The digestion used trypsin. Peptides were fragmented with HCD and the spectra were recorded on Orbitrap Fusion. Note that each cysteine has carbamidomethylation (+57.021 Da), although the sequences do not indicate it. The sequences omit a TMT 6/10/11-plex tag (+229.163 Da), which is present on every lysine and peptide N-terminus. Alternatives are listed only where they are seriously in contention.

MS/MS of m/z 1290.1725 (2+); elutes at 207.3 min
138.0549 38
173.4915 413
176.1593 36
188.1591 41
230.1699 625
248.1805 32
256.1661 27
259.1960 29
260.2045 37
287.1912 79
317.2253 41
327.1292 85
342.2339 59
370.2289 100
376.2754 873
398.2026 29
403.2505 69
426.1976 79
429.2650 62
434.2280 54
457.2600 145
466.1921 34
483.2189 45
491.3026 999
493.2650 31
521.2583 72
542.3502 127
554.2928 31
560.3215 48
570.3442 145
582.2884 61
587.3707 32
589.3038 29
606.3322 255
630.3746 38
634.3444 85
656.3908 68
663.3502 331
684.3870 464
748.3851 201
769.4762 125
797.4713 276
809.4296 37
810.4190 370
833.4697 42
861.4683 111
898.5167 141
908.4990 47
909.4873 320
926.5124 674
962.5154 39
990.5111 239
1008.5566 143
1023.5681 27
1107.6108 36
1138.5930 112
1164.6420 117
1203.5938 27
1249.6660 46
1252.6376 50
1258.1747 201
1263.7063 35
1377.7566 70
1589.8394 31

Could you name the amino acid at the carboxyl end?
That is lysine (K).

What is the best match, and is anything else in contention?
GM[+15.9949]SLNLEPDNVGVVVFGN[+0.9840]DK, secure, 99%

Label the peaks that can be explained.
230.1699 intact tag; 256.1661 internal-VGV; 259.1960 a1; 287.1912 b1; 327.1292 internal-PDN; 370.2289 b2-CH4SO; 376.2754 y1; 426.1976 internal-PDNV; 434.2280 b2; 457.2600 b3-CH4SO; 483.2189 internal-PDNVG; 491.3026 y2; 493.2650 a3; 521.2583 b3; 570.3442 b4-CH4SO; 582.2884 internal-PDNVGV; 589.3038 y3-NH3; 606.3322 y3; 634.3444 b4; 663.3502 y4; 684.3870 b5-CH4SO; 748.3851 b5; 797.4713 b6-CH4SO; 810.4190 y5; 833.4697 a6; 861.4683 b6; 909.4873 y6; 926.5124 b7-CH4SO; 962.5154 a7; 990.5111 b7; 1008.5566 y7; 1023.5681 b8-CH4SO; 1138.5930 b9-CH4SO; 1164.6420 y9; 1252.6376 b10-CH4SO; 1258.1747 precursor-CH4SO 2+; 1263.7063 y10; 1377.7566 y11; 1589.8394 y13

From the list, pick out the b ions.
b1, b2, b3, b4, b5, b6 and b7.

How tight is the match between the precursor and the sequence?
Calc. m/z 1290.1750, error -1.9 ppm.

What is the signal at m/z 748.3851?
The peak at m/z 748.3851 is the ion b5, which here means the first 5 residues (GMSLN), charge 1+.